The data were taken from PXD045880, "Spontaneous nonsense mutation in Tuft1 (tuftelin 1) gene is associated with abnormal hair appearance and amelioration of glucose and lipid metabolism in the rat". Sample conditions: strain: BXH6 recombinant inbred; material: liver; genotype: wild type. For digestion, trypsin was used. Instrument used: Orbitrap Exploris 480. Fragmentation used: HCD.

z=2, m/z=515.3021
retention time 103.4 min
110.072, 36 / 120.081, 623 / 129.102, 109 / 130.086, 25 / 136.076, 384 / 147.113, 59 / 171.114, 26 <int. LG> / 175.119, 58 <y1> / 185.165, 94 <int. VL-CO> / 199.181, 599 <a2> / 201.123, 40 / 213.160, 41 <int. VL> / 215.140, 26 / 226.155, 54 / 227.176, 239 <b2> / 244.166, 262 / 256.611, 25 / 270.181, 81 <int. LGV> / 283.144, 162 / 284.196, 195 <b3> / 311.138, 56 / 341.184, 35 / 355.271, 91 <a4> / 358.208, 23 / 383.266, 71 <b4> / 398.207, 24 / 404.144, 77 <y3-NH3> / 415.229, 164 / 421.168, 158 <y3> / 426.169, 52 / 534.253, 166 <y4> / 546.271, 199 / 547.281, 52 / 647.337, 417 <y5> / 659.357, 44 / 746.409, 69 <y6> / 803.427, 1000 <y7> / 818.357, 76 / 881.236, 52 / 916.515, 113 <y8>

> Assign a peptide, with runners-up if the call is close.
LLGVLLPC[+45.9877]R
Certainty: 99%

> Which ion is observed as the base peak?
For m/z 803.427, the assignment is y7: the last 7 residues (GVLLPCR), charge 1+.